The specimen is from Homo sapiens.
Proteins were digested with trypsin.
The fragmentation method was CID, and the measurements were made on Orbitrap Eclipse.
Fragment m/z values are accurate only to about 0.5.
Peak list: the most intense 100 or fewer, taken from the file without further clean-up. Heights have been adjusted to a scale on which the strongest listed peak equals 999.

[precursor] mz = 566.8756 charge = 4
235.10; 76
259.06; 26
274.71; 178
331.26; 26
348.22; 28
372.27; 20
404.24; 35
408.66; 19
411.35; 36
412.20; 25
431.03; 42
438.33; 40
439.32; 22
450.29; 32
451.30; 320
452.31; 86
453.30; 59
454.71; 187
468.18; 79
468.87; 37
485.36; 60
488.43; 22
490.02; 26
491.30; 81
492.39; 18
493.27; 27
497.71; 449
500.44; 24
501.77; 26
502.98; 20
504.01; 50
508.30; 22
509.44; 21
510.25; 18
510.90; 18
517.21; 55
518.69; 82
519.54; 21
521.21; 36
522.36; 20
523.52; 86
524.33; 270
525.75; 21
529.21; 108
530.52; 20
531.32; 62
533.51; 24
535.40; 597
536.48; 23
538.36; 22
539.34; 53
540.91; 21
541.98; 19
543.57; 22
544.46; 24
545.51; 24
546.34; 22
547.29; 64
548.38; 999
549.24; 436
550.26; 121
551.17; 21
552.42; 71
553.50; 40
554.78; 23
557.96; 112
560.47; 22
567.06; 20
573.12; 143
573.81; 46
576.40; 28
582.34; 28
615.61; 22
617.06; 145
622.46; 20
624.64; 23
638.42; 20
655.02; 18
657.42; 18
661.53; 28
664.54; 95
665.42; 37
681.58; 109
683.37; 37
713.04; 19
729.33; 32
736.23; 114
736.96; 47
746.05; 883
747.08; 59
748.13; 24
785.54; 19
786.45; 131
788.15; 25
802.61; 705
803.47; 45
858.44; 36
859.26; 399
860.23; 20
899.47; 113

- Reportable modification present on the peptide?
  Yes, it has a TMTpro tag on the N-terminus, a TMTpro tag on K1 and a TMTpro tag on K12.

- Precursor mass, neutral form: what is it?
  Evaluating 4 × (m/z − 1.00728) gives 2263.473 Da.

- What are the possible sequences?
  [TMTpro]-K[TMTpro]GIVLLEELLPK[TMTpro]
Confidence: 0.99

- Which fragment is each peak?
  274.71 (y2^2); 451.30 (y1); 452.31 (y1 iso1); 454.71 (b3^2); 548.38 (y2); 549.24 (y2 iso1); 617.06 (b6^2); 661.53 (y3); 681.58 (b7^2); 736.23 (y10^2); 746.05 (b8^2); 802.61 (b9^2); 859.26 (b10^2)

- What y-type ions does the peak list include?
  y1, y2, y3 and y10.

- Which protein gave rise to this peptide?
  Mitochondrial fission 1 protein (FIS1, Q9Y3D6), residues 53 to 64.

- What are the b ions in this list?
  b3, b6, b7, b8, b9 and b10.

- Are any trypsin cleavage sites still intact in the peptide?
  Yes: after K1 (1 in all).